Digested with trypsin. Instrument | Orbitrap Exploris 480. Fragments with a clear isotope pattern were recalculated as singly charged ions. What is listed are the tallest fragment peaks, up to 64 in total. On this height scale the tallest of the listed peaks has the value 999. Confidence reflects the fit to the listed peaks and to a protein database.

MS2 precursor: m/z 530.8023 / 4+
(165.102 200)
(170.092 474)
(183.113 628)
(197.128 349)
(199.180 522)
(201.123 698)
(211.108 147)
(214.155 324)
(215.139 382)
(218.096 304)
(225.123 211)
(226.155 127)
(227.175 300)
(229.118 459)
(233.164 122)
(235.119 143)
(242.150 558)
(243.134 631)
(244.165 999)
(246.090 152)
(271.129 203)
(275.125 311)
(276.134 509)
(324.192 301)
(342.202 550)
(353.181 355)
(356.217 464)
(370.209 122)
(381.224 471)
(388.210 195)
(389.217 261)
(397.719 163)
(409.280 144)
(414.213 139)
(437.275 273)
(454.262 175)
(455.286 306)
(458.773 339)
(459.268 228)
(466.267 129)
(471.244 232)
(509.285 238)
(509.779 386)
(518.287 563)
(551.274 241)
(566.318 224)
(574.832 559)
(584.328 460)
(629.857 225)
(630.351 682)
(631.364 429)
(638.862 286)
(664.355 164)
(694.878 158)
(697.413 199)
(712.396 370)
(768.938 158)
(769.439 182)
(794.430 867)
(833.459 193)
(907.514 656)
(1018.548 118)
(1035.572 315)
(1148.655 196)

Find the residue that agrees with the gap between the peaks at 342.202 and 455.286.
Delta = 113.084; match: leucine or isoleucine (L/I) (residue mass 113.084).

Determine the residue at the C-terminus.
The residue is lysine (K).

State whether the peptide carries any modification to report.
Nope.

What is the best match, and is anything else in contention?
  EVIIELFQLQIYIHHPK: near certain

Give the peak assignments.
[(199.180, "int II-CO"), (201.123, "a2"), (211.108, "b2-H2O"), (214.155, "int QL-CO"), (215.139, "int IE-CO"), (225.123, "int IE-H2O"), (226.155, "y2-H2O"), (227.175, "int II"), (229.118, "b2"), (235.119, "int HP"), (242.150, "int QL"), (243.134, "int IE"), (244.165, "y2"), (275.125, "int HH"), (276.134, "int FQ"), (324.192, "b3-H2O"), (342.202, "b3"), (356.217, "int IIE"), (370.209, "int QLQ"), (381.224, "y3"), (388.210, "int IHH"), (389.217, "int LFQ"), (397.719, "y6(2+)"), (414.213, "int YIH"), (437.275, "b4-H2O"), (454.262, "y7(2+)"), (455.286, "b4"), (509.779, "y8-NH3(2+)"), (518.287, "y4"), (551.274, "int YIHH"), (566.318, "b5-H2O"), (574.832, "y9(2+)"), (584.328, "b5"), (630.351, "y10-NH3(2+)"), (631.364, "y5"), (638.862, "y10(2+)"), (697.413, "b6"), (712.396, "y11(2+)"), (768.938, "y12(2+)"), (769.439, "y12(2+) 13C"), (794.430, "y6"), (833.459, "y13(2+)"), (907.514, "y7"), (1018.548, "y8-NH3"), (1035.572, "y8"), (1148.655, "y9")]

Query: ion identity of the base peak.
m/z 244.165 is labelled y2, which refers to the last 2 residues (PK), charge 1+.

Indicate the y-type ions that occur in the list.
y2, y3, y4, y5, y6, y7, y8, y9, y10, y11, y12 and y13.